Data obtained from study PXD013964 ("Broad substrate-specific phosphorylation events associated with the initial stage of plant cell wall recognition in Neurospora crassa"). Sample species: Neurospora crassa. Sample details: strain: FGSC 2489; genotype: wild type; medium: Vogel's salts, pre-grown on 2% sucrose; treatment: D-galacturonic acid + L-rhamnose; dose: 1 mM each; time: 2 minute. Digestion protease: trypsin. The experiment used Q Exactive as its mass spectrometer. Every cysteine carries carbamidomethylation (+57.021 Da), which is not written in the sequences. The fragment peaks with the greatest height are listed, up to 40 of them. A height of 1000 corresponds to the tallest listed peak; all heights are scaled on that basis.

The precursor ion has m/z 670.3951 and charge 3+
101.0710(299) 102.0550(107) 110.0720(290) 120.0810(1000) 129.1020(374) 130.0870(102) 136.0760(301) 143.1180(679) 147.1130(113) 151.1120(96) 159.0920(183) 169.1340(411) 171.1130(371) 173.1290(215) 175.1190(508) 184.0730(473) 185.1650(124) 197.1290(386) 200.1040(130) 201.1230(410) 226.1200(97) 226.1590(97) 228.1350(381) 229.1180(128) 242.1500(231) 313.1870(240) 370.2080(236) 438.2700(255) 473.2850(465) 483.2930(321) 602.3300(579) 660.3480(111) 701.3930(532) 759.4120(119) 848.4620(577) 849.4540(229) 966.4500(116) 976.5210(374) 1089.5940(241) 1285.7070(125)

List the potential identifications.
AVGAAIIQPVIQFVEANLR
Certainty: secure

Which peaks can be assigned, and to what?
mz,ion
175.1190,y1
473.2850,y4
602.3300,y5
701.3930,y6
848.4620,y7
976.5210,y8
1089.5940,y9
171.1130,b2
228.1350,b3
370.2080,b5
483.2930,b6
143.1180,a2
169.1340,internal PV-CO
197.1290,internal PV
200.1040,internal GAA
201.1230,internal VE-CO
226.1200,internal QP
229.1180,internal VE
242.1500,internal IQ
313.1870,internal GAAI
438.2700,internal IQPV
101.0710,immonium Q
102.0550,immonium E
120.0810,immonium F